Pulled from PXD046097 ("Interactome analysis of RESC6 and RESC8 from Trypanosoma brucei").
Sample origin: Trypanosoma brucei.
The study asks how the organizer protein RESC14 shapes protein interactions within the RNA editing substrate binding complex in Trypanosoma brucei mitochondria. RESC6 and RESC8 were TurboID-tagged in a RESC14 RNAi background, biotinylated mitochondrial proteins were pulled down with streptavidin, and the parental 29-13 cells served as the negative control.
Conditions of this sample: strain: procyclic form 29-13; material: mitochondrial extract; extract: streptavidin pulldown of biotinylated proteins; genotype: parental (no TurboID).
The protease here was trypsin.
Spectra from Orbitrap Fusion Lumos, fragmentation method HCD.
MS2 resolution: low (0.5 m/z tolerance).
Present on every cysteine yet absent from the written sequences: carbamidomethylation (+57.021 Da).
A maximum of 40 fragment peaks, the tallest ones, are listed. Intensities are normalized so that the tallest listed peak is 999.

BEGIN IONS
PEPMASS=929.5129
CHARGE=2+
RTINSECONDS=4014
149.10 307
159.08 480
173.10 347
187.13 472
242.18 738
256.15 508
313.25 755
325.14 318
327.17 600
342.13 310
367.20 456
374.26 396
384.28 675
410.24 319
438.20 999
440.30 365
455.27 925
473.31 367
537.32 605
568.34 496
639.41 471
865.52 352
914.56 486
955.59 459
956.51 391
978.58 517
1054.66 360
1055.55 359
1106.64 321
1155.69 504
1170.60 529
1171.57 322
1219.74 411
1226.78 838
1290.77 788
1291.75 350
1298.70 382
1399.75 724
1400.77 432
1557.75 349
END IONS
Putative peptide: AALQAIALQLNDVVGSM[+15.9949]K
Estimated confidence: 99%
Elemental formula: C80H140N22O26S
Theoretical neutral mass: 1857.0030 Da
Intensity explained: 40%
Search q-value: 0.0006
From protein: Glycerol kinase, glycosomal (GK, Q9NJP9)
Position in protein: 390-407
Organism: Trypanosoma brucei
Measured neutral mass: 1857.011 Da
Stretches of unproven order: A1-L3, N11-V13, G15-K18
Fragment assignments: 256.15 b3 | 367.20 b4-NH3 | 384.28 b4 | 438.20 y4 | 455.27 b5 | 537.32 y5 | 568.34 b6 | 639.41 b7 | 865.52 y8 | 978.58 y9 | 1106.64 y10 | 1219.74 y11 | 1290.77 y12 | 1291.75 y12 M+1